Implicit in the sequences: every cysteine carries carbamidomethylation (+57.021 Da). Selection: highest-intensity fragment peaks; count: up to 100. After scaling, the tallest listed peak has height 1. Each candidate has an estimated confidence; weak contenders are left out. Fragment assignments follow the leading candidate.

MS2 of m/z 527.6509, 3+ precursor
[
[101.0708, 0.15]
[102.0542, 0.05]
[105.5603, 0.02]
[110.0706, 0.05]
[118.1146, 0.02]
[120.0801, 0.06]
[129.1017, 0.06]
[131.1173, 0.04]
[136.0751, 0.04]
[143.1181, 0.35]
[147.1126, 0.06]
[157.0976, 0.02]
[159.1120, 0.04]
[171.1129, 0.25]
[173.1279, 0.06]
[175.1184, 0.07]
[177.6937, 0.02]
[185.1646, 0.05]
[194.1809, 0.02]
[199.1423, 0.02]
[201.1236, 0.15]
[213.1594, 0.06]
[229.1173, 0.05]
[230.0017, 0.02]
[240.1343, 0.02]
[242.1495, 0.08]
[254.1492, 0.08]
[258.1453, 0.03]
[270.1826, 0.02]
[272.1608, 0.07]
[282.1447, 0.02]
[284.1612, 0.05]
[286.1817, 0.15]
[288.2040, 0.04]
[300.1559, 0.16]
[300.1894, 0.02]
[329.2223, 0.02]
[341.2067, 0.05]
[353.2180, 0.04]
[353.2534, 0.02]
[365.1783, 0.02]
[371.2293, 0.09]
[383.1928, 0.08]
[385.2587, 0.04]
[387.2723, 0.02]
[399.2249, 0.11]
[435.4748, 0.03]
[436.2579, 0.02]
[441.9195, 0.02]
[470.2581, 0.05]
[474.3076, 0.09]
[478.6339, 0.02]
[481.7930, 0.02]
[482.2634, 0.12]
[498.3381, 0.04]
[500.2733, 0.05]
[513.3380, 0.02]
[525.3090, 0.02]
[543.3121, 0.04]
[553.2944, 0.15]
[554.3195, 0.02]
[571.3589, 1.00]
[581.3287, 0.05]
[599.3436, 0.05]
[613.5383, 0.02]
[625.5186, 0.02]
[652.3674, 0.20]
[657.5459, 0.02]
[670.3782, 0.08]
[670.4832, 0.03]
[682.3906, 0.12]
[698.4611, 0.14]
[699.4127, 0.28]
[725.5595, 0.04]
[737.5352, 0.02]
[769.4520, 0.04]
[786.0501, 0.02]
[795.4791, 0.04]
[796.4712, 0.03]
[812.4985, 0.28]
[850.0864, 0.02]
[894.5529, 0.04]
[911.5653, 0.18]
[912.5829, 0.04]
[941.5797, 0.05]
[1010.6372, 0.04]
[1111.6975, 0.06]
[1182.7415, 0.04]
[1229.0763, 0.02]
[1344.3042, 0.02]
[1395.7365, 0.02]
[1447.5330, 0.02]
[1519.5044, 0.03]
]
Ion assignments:
mz,ion
175.1184,y(1)
288.2040,y(2)
387.2723,y(3)
474.3076,y(4)
571.3589,y(5)
286.1817,y(5) 2+
699.4127,y(6)
812.4985,y(7)
911.5653,y(8)
1010.6372,y(9)
1111.6975,y(10)
1182.7415,y(11)
171.1129,b(2)
300.1559,b(3)
399.2249,b(4)
470.2581,b(5)
670.3782,b(7)
769.4520,b(8)
682.3906,y(6)-NH3
341.2067,y(6)-H2O 2+
795.4791,y(7)-NH3
894.5529,y(8)-NH3
282.1447,b(3)-H2O
553.2944,b(6)-H2O
652.3674,b(7)-H2O
143.1181,a(2)
272.1608,a(3)
371.2293,a(4)
173.1279,TV-CO internal
185.1646,VI-CO internal
199.1423,VV internal
201.1236,TV internal
213.1594,VI internal
229.1173,VE internal
242.1495,IQ internal
284.1612,PSV internal
101.0708,imm(Q)
102.0542,imm(E)
Suggested sequence: AVEVATVVIQPSVLR (very high)
Calculated mass: 1579.9297 Da
Matched intensity: 71%
Protein: Prostaglandin F2 receptor negative regulator (PTGFRN, Q9P2B2)
Location: 266-280
Protein's organism: Homo sapiens
Precursor neutral mass: 1579.931 Da
Residues whose order the peaks leave open: A1-V2

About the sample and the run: organism=Homo sapiens. Protein digestion was performed with trypsin. Fragmentation method: HCD.